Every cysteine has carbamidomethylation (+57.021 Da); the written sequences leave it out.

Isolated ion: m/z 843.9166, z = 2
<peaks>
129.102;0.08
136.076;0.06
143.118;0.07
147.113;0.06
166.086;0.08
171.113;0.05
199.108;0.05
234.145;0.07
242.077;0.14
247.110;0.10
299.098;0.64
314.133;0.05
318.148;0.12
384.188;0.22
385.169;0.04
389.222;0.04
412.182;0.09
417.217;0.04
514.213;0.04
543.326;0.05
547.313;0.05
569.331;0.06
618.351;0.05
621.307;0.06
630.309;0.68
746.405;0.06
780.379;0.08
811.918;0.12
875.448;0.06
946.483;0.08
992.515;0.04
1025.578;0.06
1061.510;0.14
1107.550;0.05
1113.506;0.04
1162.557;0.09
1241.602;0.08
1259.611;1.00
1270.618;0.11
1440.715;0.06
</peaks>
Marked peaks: 147.113 [y1] | 234.145 [y2] | 992.515 [y9] | 1107.550 [y10] | 1270.618 [y11] | 1440.715 [y13] | 247.110 [b2] | 318.148 [b3] | 417.217 [b4] | 129.102 [y1-H2O] | 389.222 [a4] | 811.918 [prec-CH4SO++] | 136.076 [Imm-Y]
First choice: VM(ox)AVYDSVKDITDSK
Certainty: high, 90%
Modified residues: oxidation on M2
Calculated monoisotopic mass: 1685.8182 Da
Error: +0.3 ppm

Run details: Enzyme: trypsin. Fragmentation by HCD.